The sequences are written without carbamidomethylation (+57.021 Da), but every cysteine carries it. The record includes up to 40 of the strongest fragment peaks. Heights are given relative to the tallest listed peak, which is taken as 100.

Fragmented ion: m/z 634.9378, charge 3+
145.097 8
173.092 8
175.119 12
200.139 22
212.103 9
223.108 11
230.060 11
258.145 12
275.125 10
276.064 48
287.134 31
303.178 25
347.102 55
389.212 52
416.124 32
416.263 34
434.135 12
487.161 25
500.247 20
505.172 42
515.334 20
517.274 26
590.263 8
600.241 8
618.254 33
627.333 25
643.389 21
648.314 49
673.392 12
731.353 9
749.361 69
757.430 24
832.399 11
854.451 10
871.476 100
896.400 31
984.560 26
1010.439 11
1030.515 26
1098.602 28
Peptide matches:
1) CDASAISSTNM(+15.99)TMQNQK	0.99
PTMs: oxidation on M11; Elemental formula: C72H123N23O31S3; Error: -0.1 ppm; Bonds covered: 11 of 16; Observed mass: 1901.792 Da; Order taken from the database: C1-D2, S7-T9, N15-K17
Assignments:
y2-NH3+ 258.15
b2+ 276.06
b3+ 347.10
y3+ 389.21
b4-H2O+ 416.12
b4+ 434.14
b5-H2O+ 487.16
y4-NH3+ 500.25
b5+ 505.17
y4+ 517.27
a6+ 590.26
b6-H2O+ 600.24
b6+ 618.25
y5+ 648.31
y6-H2O+ 731.35
y6+ 749.36
y7-CH4SO+ 832.40
y7+ 896.40
y8+ 1010.44
Likely interfering peptide: TANINNQVIQR, charge 2, m/z 635.85; its peaks: b2+ 173.09, y1+ 175.12, b3+ 287.13, y2+ 303.18, y3+ 416.26, y4+ 515.33, y5+ 643.39, y6+ 757.43, y7+ 871.48, y8+ 984.56, y9+ 1098.60

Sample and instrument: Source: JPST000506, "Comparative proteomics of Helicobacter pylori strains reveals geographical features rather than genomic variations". Sample conditions: organism: Helicobacter pylori. Cleavage enzyme: trypsin.